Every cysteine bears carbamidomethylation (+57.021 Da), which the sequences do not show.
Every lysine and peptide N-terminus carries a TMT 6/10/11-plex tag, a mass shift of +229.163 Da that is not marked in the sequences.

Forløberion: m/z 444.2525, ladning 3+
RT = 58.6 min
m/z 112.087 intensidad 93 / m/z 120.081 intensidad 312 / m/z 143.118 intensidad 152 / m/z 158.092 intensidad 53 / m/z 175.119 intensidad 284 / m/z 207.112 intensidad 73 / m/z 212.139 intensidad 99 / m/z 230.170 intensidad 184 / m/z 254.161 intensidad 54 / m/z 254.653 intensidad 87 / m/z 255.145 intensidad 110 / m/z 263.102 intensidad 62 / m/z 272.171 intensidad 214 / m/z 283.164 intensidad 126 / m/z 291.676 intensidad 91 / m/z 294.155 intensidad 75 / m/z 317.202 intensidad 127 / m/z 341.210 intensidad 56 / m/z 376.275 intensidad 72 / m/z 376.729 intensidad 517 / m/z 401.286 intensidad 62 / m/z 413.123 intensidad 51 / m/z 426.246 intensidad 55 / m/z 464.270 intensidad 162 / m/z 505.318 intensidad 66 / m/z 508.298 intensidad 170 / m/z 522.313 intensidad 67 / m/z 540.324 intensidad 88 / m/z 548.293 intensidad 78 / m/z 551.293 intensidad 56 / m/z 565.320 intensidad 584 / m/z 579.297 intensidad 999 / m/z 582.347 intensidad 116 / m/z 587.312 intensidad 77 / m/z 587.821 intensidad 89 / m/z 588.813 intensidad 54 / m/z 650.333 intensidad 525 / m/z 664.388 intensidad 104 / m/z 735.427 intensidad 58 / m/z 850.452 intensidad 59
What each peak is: b3 (579.297); y5-NH3 (565.320); b4 (650.333); y7++ (376.729); Imm-F (120.081); y1 (175.119); y2 (272.171); tag ion (230.170); y4-NH3 (508.298); b2 (464.270); b1 (317.202); y5-NH3++ (283.164); y5 (582.347); y2-NH3 (255.145); y6-NH3 (664.388); Imm-R-NH3 (112.087); y5++ (291.676); y4-NH3++ (254.653); int(FD) (263.102); y8-NH3 (850.452); y7-NH3 (735.427); y6++ (341.210); y2-H2O (254.161); y1-NH3 (158.092)
Possible identities:
1. SFDAVGPRPR [99%]
Modifications: only the fixed ones
Formula: C56[13C]4H96N17[15N]O16
Explained intensity: 81%
Protein: SID1 transmembrane family member 2 (Sidt2, Q8CIF6)
Protein positions: 389-398
Stretches of unproven order: G6-R8

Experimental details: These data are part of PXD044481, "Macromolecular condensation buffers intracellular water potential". organism=Mus musculus. Experimental condition: material: primary lung fibroblasts; tmt channels: control, hypoosmotic, hyperosmotic, low temperature, high temperature (duplicates) mixed in one run. Proteins were cut into peptides with trypsin. The mass spectrometer used was Q Exactive, with HCD as the fragmentation method.